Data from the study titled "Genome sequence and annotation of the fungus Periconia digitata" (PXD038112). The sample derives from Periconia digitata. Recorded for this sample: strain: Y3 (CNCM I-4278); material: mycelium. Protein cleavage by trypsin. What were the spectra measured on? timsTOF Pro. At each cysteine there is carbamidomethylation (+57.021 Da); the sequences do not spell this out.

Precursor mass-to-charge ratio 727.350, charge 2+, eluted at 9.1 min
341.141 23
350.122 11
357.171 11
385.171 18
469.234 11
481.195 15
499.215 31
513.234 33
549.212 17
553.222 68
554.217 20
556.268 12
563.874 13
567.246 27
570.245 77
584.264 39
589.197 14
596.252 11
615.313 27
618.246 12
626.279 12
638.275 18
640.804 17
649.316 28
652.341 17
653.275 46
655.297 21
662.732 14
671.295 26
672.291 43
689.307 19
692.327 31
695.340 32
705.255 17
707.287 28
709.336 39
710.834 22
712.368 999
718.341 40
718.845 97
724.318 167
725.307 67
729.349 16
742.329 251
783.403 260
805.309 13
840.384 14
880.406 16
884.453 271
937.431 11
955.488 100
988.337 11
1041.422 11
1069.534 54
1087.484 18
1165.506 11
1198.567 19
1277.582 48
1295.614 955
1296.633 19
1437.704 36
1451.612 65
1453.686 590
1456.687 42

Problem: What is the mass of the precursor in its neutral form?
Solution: With 1.00728 as the proton mass, (m/z − 1.00728) × 2 = 1452.685 Da.

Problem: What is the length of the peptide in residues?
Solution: 14 residues long.

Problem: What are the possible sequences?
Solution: ASPENATAPPSQQR (0.99)

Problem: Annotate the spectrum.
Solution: [(615.31, "y5"), (712.37, "y6"), (783.40, "y7"), (884.45, "y8"), (955.49, "y9"), (1069.53, "y10"), (1198.57, "y11"), (1295.61, "y12"), (385.17, "b4"), (499.22, "b5"), (570.25, "b6"), (671.30, "b7"), (742.33, "b8"), (695.34, "y6-17"), (469.23, "y9-18(2+)"), (481.20, "b5-18"), (553.22, "b6-17"), (653.28, "b7-18"), (724.32, "b8-18"), (725.31, "b8-17"), (357.17, "a4"), (718.34, "p-18(2+)"), (718.85, "p-17(2+)"), (1453.69, "p"), (341.14, "int. PEN"), (584.26, "int. PENATA")]

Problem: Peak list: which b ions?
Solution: b4, b5, b6, b7 and b8.